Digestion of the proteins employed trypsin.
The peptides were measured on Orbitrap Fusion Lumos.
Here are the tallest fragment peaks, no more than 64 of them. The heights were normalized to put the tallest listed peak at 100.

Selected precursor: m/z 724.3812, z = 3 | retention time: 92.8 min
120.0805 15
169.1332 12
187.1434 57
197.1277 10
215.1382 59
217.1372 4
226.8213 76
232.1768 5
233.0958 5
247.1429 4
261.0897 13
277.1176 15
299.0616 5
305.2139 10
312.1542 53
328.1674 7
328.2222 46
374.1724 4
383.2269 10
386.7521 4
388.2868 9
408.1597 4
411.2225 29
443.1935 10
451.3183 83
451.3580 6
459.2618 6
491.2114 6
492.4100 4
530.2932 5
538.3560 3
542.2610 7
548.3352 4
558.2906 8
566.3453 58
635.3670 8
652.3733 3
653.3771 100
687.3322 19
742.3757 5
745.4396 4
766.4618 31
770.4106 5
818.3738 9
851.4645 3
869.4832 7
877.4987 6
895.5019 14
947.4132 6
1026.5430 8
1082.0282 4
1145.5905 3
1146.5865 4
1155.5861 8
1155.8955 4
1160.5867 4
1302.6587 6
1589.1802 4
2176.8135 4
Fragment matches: [(451.3183, "y1"), (566.3453, "y2"), (653.3771, "y3"), (766.4618, "y4"), (895.5019, "y5"), (1026.5430, "y6"), (1155.5861, "y7"), (1302.6587, "y8"), (215.1382, "b2"), (328.2222, "b3"), (459.2618, "b4"), (770.4106, "b7"), (869.4832, "b8"), (1145.5905, "b10"), (548.3352, "y2-18"), (635.3670, "y3-18"), (877.4987, "y5-18"), (197.1277, "b2-18"), (851.4645, "b8-18"), (187.1434, "a2"), (233.0958, "internal-EM-28"), (247.1429, "internal-VF"), (261.0897, "internal-EM"), (277.1176, "internal-FE"), (312.1542, "internal-PVD"), (328.1674, "internal-MPV"), (374.1724, "internal-MEL"), (408.1597, "internal-FEM"), (411.2225, "internal-PVDV"), (443.1935, "internal-MPVD"), (491.2114, "internal-DVFE"), (558.2906, "internal-PVDVF"), (687.3322, "internal-PVDVFE"), (120.0805, "imm(F)"), (305.2139, "whole tag"), (1146.5865, "b10 M+1")]
Candidate: TIIMPVDVFEMELSDK[TMTpro]
Chance of being right: 99%
Competing matches: none
Mods: a TMTpro tag on K16; Chemical formula: C91[13C]7H160N18[15N]2O30S2; Calculated mass: 2170.1226 Da; Mass error: -0.4 ppm; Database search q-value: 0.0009; Observed mass: 2170.122 Da; Order taken from the database: T1-I2, P5-D7